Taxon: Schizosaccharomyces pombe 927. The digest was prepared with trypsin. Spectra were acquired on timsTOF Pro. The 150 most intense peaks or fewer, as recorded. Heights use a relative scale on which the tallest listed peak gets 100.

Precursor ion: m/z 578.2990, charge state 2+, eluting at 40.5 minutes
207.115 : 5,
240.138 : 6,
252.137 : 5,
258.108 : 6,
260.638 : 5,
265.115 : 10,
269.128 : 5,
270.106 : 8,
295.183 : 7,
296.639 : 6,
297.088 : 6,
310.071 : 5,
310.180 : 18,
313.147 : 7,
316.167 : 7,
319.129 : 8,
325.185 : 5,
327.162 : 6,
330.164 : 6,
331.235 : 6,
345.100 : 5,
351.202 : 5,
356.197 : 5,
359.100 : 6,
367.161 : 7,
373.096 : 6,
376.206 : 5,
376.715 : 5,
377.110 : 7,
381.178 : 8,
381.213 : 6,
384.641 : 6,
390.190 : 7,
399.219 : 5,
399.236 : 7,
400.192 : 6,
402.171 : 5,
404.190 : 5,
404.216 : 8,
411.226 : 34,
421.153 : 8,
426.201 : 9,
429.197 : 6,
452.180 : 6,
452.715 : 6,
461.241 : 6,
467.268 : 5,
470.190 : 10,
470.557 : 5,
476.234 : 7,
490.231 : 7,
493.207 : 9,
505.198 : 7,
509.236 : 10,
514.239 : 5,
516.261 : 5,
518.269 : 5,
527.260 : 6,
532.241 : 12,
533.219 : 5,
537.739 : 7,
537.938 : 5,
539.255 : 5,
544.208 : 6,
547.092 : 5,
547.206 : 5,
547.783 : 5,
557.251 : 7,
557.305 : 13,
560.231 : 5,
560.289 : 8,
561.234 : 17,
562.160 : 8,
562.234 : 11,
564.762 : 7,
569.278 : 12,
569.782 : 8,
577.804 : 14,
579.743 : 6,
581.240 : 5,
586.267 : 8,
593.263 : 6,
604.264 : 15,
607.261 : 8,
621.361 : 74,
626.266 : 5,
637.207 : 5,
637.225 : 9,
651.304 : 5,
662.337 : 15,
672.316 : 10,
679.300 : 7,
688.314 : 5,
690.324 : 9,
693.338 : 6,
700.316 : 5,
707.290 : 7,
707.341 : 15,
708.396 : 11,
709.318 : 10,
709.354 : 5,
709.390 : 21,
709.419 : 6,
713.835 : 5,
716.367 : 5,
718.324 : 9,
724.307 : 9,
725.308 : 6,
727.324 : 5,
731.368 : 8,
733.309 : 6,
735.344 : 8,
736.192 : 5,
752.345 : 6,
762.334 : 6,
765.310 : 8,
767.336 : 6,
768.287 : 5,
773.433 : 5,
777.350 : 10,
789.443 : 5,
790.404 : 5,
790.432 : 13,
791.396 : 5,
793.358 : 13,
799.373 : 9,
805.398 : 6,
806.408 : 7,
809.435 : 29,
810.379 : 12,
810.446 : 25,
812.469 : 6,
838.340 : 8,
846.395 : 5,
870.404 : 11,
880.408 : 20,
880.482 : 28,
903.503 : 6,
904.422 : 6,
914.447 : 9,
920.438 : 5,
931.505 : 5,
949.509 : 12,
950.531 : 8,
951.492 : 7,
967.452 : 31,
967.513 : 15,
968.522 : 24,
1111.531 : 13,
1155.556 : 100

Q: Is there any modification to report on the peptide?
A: No modifications to list.

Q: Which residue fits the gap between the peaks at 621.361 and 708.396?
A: The spacing of 87.035 matches serine (S), whose residue mass is 87.032.

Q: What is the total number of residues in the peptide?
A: It has 11 residues.

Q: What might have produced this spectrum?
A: STSATSPITYK
Match probability: 99%
Other possibilities: -

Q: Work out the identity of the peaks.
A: 621.361 [y5] | 411.226 [y3] | 880.482 [y8] | 310.180 [y2] | 967.513 [y9] | 949.509 [y9-H2O] | 708.396 [y6] | 258.108 [b3-H2O]

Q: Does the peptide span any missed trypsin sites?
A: No site was missed.

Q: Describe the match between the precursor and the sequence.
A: The m/z should be 578.2982 in theory, so the error is +1.3 ppm.